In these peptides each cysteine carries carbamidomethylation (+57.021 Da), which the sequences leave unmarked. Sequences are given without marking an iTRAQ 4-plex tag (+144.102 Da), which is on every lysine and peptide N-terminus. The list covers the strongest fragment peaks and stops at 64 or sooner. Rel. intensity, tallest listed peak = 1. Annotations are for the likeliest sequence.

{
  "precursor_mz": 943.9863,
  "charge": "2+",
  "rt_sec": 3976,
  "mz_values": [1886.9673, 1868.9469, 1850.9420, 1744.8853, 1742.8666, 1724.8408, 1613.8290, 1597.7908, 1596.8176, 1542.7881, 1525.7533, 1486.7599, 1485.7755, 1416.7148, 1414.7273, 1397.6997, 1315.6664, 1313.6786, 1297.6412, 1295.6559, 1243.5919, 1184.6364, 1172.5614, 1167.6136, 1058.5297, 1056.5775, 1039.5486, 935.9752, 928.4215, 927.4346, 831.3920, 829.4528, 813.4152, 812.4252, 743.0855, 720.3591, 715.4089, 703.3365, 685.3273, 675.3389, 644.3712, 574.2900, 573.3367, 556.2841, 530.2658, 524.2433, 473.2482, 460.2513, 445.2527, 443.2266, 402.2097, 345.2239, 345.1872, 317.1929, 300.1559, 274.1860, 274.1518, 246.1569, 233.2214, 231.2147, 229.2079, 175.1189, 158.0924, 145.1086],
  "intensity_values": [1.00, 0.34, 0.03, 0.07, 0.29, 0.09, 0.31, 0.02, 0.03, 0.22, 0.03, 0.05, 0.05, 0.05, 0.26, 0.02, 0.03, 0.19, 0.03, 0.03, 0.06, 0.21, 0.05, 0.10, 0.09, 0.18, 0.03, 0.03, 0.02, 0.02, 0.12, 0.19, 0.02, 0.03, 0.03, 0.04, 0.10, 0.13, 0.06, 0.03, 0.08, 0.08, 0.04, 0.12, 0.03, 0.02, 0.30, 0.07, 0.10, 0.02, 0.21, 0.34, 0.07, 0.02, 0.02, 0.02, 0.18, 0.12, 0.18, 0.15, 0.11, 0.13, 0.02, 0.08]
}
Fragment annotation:
y1 +R	175.1189
y2 +V	274.1860
y3 +A	345.2239
y4 +D	460.2513
y5 +I	573.3367
y6 +A	644.3712
y7 +A	715.4089
y8 +N	829.4528
y10 +NI	1056.5775
y11 +Q	1184.6364
y12 +E	1313.6786
y13 +T	1414.7273
y14 +A	1485.7755
y15 +G	1542.7881
y16 +A	1613.8290
b1 +E	274.1518
b2 +A	345.1872
b3 +G	402.2097
b4 +A	473.2482
b5 +T	574.2900
b6 +E	703.3365
b7 +Q	831.3920
b9 +NI	1058.5297
b10 +N	1172.5614
b11 +A	1243.5919
y1-NH3	158.0924
y4-NH3	443.2266
y8-NH3	812.4252
y10-NH3	1039.5486
y11-NH3	1167.6136
y12-H2O	1295.6559
y13-NH3	1397.6997
b5-H2O	556.2841
b6-H2O	685.3273
b8-H2O	927.4346
b8-NH3	928.4215
a1	246.1569
a2	317.1929
a4	445.2527
a6	675.3389
prec	1886.9673
internal AID	300.1559
cleaved tag	145.1086
Proposed peptide: EAGATEQNINAAIDAVR, secure
Share of listed intensity explained: 77%
Bonds covered: 15 of 16
Order not fixed by the main ion series: N8-I9

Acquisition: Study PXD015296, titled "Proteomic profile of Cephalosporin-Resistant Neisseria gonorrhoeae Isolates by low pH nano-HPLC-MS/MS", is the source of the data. The sample was obtained from Neisseria gonorrhoeae. Recorded for this sample: material: cells; medium: GC agar; time: 20 h growth; extract: whole-cell lysate, tryptic peptides; itraq channels: reference strain ATCC 49226 (114) and three cephalosporin-resistant clinical isolates (115, 116, 117). enzyme=trypsin. Instrument: Q Exactive.